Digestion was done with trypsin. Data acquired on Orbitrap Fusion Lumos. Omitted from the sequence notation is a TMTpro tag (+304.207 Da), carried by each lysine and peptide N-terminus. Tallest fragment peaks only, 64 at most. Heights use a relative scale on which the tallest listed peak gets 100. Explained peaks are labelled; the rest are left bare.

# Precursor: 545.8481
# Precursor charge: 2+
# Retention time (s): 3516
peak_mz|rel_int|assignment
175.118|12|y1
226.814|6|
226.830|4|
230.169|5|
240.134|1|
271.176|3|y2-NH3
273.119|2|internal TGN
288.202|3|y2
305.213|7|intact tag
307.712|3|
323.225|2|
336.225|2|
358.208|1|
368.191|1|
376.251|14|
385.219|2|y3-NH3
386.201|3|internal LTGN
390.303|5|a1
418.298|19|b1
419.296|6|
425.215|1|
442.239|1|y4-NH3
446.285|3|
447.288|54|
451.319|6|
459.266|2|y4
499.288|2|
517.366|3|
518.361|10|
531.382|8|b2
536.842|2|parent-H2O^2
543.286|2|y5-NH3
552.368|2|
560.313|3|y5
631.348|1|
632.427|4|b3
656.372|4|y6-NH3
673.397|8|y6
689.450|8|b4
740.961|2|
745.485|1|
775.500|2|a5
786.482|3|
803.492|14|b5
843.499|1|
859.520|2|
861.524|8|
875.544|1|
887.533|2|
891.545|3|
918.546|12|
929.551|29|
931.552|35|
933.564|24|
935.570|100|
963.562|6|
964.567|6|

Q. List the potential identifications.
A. ILTGNIR
P(correct): 0.99
Lower-ranked matches: -

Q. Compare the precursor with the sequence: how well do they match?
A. The m/z calculates to 545.8488, so the error is -1.3 ppm.

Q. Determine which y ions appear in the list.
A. y1, y2, y4, y5 and y6.

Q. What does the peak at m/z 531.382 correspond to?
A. The ion observed at m/z 531.382 is b2. It represents the first 2 residues (IL), charge 1+.

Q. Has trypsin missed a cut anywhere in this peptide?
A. There are none.